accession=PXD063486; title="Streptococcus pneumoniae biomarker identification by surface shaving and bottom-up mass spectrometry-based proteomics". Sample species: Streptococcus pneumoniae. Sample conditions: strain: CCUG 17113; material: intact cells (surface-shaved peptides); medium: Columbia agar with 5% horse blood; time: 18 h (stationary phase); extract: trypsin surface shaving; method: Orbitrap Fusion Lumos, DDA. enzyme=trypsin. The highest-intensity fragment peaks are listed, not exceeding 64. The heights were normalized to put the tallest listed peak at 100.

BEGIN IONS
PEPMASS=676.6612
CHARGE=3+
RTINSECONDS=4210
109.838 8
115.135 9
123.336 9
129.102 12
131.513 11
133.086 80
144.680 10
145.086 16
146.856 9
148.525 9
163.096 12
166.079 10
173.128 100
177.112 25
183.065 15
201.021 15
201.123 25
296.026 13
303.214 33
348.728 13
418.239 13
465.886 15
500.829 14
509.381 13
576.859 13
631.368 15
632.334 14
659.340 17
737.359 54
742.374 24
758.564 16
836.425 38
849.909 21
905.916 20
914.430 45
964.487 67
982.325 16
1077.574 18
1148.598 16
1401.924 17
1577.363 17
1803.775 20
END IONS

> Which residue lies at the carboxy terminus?
Arginine, R.

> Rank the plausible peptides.
TVETDGYNAIQVGFDDKR
Certainty: confident
Could also be: none in contention

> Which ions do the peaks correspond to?
a2: 173.128
b2: 201.123
y2: 303.214
y3: 418.239
y6: 737.359
y7: 836.425
y15++: 849.909
y16-NH3++: 905.916
y16++: 914.430
y8: 964.487
y9: 1077.574
y10: 1148.598

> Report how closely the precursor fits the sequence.
The mass error is +1.1 ppm, as the calculated m/z is 676.6605.

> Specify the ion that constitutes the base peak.
That's a2 at m/z 173.128, in other words the first 2 residues (TV), charge 1+, minus CO.

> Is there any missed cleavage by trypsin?
1 skipped, after K17.

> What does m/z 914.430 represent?
The signal at m/z 914.430 corresponds to y16++, namely the last 16 residues (ETDGYNAIQVGFDDKR), charge 2+.